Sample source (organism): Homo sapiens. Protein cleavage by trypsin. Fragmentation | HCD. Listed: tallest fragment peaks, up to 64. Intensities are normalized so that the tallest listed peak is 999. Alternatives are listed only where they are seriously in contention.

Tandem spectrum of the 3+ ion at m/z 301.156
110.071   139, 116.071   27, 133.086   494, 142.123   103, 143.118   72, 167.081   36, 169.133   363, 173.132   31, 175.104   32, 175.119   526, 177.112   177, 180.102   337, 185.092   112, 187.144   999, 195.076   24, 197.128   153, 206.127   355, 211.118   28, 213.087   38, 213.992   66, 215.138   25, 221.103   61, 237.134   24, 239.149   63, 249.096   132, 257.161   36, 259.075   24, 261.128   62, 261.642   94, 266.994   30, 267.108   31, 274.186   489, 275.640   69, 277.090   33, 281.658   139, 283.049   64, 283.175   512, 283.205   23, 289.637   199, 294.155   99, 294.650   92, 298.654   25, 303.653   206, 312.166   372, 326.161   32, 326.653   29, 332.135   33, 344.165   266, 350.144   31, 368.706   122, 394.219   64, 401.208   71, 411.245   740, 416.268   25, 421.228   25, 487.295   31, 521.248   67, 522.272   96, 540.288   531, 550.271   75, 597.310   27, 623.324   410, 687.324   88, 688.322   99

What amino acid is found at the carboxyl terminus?
Arginine [R].

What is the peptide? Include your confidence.
TIM(ox)EHVR
How sure: 99%
Close rivals: none

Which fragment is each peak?
110.071,immonium H
175.119,y1
187.144,a2
197.128,b2-18
206.127,y3^2
215.138,b2
237.134,int. HV
249.096,int. EH-18
257.161,y2-17
261.128,int. IM(ox)
261.642,y4-18^2
267.108,int. EH
274.186,y2
312.166,y5-64^2
344.165,y5^2
394.219,y3-17
411.245,y3
522.272,y4-18
540.288,y4
623.324,y5-64
687.324,y5

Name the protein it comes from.
Carboxypeptidase A4 (CPA4, Q9UI42), residues 411 to 417.

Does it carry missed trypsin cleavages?
Zero missed sites.